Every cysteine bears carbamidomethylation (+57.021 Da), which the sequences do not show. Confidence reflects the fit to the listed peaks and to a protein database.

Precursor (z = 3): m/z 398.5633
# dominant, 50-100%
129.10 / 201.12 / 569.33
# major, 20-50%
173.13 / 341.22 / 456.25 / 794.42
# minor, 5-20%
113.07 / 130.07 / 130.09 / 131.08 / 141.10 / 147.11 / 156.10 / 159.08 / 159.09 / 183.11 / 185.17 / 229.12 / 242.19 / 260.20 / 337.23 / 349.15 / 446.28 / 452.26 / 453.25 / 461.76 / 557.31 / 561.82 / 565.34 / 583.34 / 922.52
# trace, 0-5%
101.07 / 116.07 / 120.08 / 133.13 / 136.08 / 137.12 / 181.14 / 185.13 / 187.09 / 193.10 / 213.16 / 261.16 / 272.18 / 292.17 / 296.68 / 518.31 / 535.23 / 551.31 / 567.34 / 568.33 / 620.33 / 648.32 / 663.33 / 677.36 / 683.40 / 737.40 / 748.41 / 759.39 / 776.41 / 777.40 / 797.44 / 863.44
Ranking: {"ASLKGYQWLK": "65%", "ASIKGYQWLK": "30%"}
Neutral mass: 1192.668 Da
Annotation (top candidate):
- immonium Q, 101.07
- y1-H2O, 129.10
- y1-NH3, 130.09
- a2, 131.08
- immonium Y, 136.08
- y1, 147.11
- b2, 159.08
- immonium W, 159.09
- y2-H2O, 242.19
- y2, 260.20
- int. GYQ, 349.15
- y3, 446.28
- y7-NH3²⁺, 453.25
- y7²⁺, 461.76
- y8²⁺, 518.31
- int. GYQW, 535.23
- y4-NH3, 557.31
- y9²⁺, 561.82
- y5, 737.40
- b7, 748.41
- y6-NH3, 777.40
- y6, 794.42
- y7, 922.52

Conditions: This sample is of Homo sapiens origin. Conditions of this sample: extract: whole proteome; method: triplex SILAC (light/medium/heavy), basic reversed-phase fractionation, Q Exactive; silac mix: light DMSO, medium lenalidomide 1 uM, heavy lenalidomide 10 uM; fraction: 15. The proteins were cleaved with trypsin. Fragmentation technique: HCD.